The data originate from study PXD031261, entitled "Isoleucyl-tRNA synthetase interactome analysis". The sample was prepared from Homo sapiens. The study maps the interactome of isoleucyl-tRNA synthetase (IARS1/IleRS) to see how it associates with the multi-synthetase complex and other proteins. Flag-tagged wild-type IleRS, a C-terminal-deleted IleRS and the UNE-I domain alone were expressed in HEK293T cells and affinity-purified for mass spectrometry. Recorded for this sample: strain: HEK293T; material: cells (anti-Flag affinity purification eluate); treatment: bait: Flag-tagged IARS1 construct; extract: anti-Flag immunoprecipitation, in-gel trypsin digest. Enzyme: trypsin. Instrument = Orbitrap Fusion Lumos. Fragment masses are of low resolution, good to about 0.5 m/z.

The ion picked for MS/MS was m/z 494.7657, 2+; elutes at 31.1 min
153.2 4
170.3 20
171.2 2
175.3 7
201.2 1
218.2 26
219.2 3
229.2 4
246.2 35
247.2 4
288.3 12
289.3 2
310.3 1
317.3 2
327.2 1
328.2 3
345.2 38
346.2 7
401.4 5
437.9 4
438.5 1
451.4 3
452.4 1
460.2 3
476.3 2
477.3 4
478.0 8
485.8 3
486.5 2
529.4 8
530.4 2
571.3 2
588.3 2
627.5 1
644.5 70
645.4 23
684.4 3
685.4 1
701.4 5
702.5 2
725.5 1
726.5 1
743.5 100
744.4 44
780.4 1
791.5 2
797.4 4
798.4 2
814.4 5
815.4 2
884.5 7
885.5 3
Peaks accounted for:
mz,ion
175.3,y1
288.3,y2
401.4,y3
529.4,y4
644.5,y5
743.5,y6
437.9,y7^2
246.2,b2
345.2,b3
460.2,b4
588.3,b5
701.4,b6
814.4,b7
229.2,b2-17
328.2,b3-17
684.4,b6-17
797.4,b7-17
218.2,a2
485.8,prec-18^2
530.4,y4 isotope
645.4,y5 isotope
685.4,b6-17 isotope
702.5,b6 isotope
744.4,y6 isotope
798.4,b7-17 isotope
815.4,b7 isotope
Best hit: NMVDQLLR - 0.99
Molecular formula: C41H73N13O13S | Error: -0.3 ppm | Share of listed intensity explained: 83% | Cleavages seen: 7 of 7 | Protein: Isoleucine--tRNA ligase, cytoplasmic (IARS1, P41252) | Protein's organism: Homo sapiens | Neutral mass: 987.517 Da | Termini: one end was not made by the enzyme | Residues whose order the peaks leave open: none